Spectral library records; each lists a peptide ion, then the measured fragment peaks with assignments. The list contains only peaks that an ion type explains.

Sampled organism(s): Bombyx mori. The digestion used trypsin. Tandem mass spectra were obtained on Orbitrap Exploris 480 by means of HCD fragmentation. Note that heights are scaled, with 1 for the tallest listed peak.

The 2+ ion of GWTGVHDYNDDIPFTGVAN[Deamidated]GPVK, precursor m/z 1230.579
1087.582  1.00 = y11+
400.256  0.83 = y4+
1373.580  0.56 = b12+
1260.495  0.36 = b11+
586.321  0.27 = y6+
980.461  0.25 = y18++
638.306  0.22 = b6+
1200.668  0.21 = y12+
753.334  0.21 = b7+
515.284  0.19 = y5+
1822.856  0.19 = y17+
742.410  0.17 = y8+
1707.836  0.15 = y16+
843.460  0.15 = y9+
1221.577  0.15 = parent-H2O++
2060.907  0.14 = b19+
1315.694  0.14 = y13+
916.390  0.14 = b8+
1959.915  0.13 = y18+
343.235  0.13 = y3+
1544.764  0.13 = y15+
1145.469  0.13 = b10+
384.167  0.11 = b4-H2O+
1030.445  0.11 = b9+
610.311  0.10 = a6+
253.094  0.10 = internal HD
1109.036  0.10 = y21++
1345.586  0.10 = a12+
1069.571  0.09 = y11-H2O+
473.251  0.08 = a5+
1430.724  0.08 = y14+
1355.573  0.07 = b12-H2O+
244.109  0.07 = b2+
501.246  0.07 = b5+
1617.703  0.06 = b14+
888.399  0.06 = a8+
1874.839  0.06 = b17+
402.178  0.06 = b4+
990.529  0.05 = y10+
1242.489  0.05 = b11-H2O+
685.393  0.05 = y7+
502.269  0.04 = internal PFTGV
1945.879  0.04 = b18+
2117.937  0.04 = b20+
254.151  0.03 = internal GPV
1718.758  0.03 = b15+
409.183  0.03 = internal GVHD
How sure: confident

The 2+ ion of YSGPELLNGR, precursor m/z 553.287
136.076  1.00 = imm Y
855.470  0.27 = y8+
459.268  0.23 = y4+
572.353  0.22 = y5+
942.503  0.20 = y9+
223.108  0.16 = a2+
701.396  0.15 = y6+
399.728  0.13 = y7++
155.082  0.12 = internal GP
798.449  0.12 = y7+
127.087  0.11 = internal GP-CO
346.184  0.11 = y3+
175.120  0.09 = y1+
284.125  0.07 = internal GPE
227.103  0.07 = internal PE
199.108  0.05 = internal PE-CO
233.091  0.05 = b2-H2O+
251.103  0.05 = b2+
683.385  0.04 = y6-H2O+
232.141  0.04 = y2+
290.114  0.03 = b3-H2O+
158.092  0.03 = y1-NH3+
924.493  0.03 = y9-H2O+
390.722  0.02 = y7-H2O++
397.208  0.02 = internal GPEL
329.156  0.02 = y3-NH3+
838.440  0.02 = y8-NH3+
How sure: confident

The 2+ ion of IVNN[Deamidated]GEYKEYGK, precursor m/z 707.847
185.165  1.00 = a2+
1202.537  0.52 = y10+
213.160  0.40 = b2+
1088.494  0.33 = y9+
601.771  0.29 = y10++
973.465  0.23 = y8+
544.750  0.18 = y9++
787.401  0.16 = y6+
593.258  0.15 = y10-NH3++
204.135  0.15 = y2+
147.113  0.14 = y1+
1185.512  0.14 = y10-NH3+
367.199  0.13 = y3+
496.241  0.12 = y4+
487.237  0.12 = y8++
651.305  0.11 = y11++
624.337  0.10 = y5+
1184.533  0.08 = y10-H2O+
592.764  0.06 = y10-H2O++
214.119  0.06 = internal VN
478.231  0.05 = y4-H2O+
327.204  0.05 = b3+
186.124  0.05 = y2-H2O+
1301.607  0.05 = y11+
1070.482  0.05 = y9-H2O+
916.442  0.05 = y7+
642.306  0.05 = y11-H2O++
292.168  0.05 = internal YK
699.337  0.04 = parent-NH3++
642.796  0.04 = y11-NH3++
302.100  0.03 = internal N[Deamidated]GE
416.145  0.03 = internal NN[Deamidated]GE
187.108  0.03 = y2-NH3+
465.165  0.03 = internal N[Deamidated]GEY
955.459  0.03 = y8-H2O+
How sure: confident

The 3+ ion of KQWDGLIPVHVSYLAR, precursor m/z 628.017
1041.585  1.00 = y9+
708.404  0.58 = y6+
609.337  0.57 = y5+
423.236  0.48 = y7++
845.463  0.39 = y7+
521.297  0.32 = y9++
841.460  0.29 = b7+
175.119  0.19 = y1+
728.374  0.19 = b6+
240.134  0.15 = b2-NH3+
359.136  0.15 = internal WDG
169.134  0.13 = internal PV-CO
286.139  0.12 = internal DGL
209.141  0.12 = internal VH-CO
944.534  0.12 = y8+
159.092  0.10 = imm W
813.459  0.10 = a7+
239.151  0.10 = b2-H2O+
222.124  0.09 = b3++
1154.672  0.09 = y10+
257.161  0.08 = b2+
237.135  0.08 = internal VH
472.218  0.07 = internal WDGL
334.187  0.07 = internal PVH
824.439  0.06 = b7-NH3+
587.819  0.05 = b10++
577.839  0.05 = y10++
558.265  0.05 = b4+
615.288  0.05 = b5+
246.155  0.04 = y2+
711.353  0.04 = b6-NH3+
197.129  0.04 = internal PV
399.227  0.04 = internal DGLI
How sure: confident

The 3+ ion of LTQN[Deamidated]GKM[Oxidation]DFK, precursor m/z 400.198
129.103  1.00 = y1-H2O+
294.182  0.65 = y2+
147.113  0.45 = y1+
856.390  0.41 = y7+
792.393  0.32 = y7-CH4SO+
187.145  0.27 = a2+
130.087  0.27 = y1-NH3+
484.217  0.21 = y8-NH3++
543.246  0.13 = y9++
741.362  0.13 = y6+
215.139  0.11 = b2+
483.724  0.10 = y8-H2O++
197.129  0.09 = b2-H2O+
371.182  0.08 = y6++
448.186  0.08 = internal N[Deamidated]GKM[Oxidation]
492.246  0.07 = y4-CH4SO+
276.172  0.06 = y2-H2O+
511.251  0.06 = y9-CH4SO++
How sure: confident